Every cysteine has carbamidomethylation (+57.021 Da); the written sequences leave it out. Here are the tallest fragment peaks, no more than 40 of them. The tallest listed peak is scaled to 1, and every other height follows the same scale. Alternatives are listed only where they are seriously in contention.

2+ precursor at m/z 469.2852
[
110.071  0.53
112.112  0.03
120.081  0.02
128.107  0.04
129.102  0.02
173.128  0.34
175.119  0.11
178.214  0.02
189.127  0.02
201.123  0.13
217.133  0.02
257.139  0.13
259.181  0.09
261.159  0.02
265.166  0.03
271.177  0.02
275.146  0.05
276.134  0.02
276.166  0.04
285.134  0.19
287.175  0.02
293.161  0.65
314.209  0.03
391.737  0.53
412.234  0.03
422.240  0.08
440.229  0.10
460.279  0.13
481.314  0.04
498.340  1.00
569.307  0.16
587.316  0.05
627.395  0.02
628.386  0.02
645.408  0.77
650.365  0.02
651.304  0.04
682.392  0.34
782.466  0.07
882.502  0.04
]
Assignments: 110.071 [imm. H]; 120.081 [imm. F]; 128.107 [a1]; 175.119 [y1]; 257.139 [HF-CO internal]; 265.166 [a2]; 271.177 [y2-NH3]; 285.134 [HF internal]; 293.161 [b2]; 391.737 [y6++]; 412.234 [a3]; 440.229 [b3]; 460.279 [precursor-H2O++]; 481.314 [y4-NH3]; 498.340 [y4]; 628.386 [y5-NH3]; 645.408 [y5]; 650.365 [b5]; 782.466 [y6]
Call: [+42.0106]-LHFPLLR
Conf.: 80%
Measured neutral mass: 936.556 Da

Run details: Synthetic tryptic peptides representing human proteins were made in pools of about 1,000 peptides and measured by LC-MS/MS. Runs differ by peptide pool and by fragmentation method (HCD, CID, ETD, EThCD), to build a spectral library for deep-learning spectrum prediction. Precursors were fragmented using HCD; instrument: Orbitrap Fusion ETD. Source: synthetic peptides.